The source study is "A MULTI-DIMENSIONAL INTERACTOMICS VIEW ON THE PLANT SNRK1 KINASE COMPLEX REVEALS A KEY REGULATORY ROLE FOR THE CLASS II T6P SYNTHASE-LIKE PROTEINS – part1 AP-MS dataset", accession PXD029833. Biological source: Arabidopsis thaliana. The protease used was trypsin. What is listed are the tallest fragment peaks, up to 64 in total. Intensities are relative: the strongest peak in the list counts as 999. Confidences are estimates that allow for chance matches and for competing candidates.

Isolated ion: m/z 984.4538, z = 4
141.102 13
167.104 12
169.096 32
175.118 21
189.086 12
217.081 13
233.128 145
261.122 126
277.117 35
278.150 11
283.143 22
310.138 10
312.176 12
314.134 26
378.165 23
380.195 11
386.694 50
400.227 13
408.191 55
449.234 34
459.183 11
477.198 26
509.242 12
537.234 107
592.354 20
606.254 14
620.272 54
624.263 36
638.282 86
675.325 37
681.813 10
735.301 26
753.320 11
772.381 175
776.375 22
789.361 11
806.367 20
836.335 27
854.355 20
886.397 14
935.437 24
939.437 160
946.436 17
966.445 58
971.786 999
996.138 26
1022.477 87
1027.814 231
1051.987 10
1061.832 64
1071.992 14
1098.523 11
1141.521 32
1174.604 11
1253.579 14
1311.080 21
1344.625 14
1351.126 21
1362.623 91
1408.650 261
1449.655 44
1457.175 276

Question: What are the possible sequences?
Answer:
1. SEPYFETPAPPPSFGHVSHVGHQSPNESYPPEHHR (prob. 99%)

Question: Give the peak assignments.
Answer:
971.786,b27 3+
1457.175,b27 2+
1408.650,y25 2+
1027.814,y28 3+
772.381,y6
939.437,y25 3+
233.128,internal-PY-CO
261.122,internal-PY
537.234,internal-EPYF
1362.623,y11
1022.477,y8
638.282,internal-PYFET
408.191,internal-PYF
386.694,y6 2+
1449.655,y12
675.325,y5
624.263,b5
277.117,internal-FE
449.234,y3
169.096,internal-PA
836.335,b7-H2O
314.134,b3
477.198,b4
735.301,b6-H2O
935.437,y7
378.165,internal-FET
1351.126,y24-H2O 2+
175.118,y1
854.355,b7
886.397,y15 2+
606.254,b5-H2O
141.102,internal-PA-CO
217.081,b2
312.176,y2
189.086,a2
459.183,b4-H2O
789.361,y13 2+
681.813,y11 2+

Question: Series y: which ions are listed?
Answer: y1, y2, y3, y5, y6, y7, y8, y11, y12, y13, y15, y25 and y28.

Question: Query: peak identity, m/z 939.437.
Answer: m/z 939.437 is due to y25 3+, that is, the last 25 residues (PPSFGHVSHVGHQSPNESYPPEHHR), charge 3+.

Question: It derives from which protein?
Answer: Ricin B-like lectin EULS3 (EULS3, Q945P1), residues 75 to 109; it is shared, with other genes numbering 3.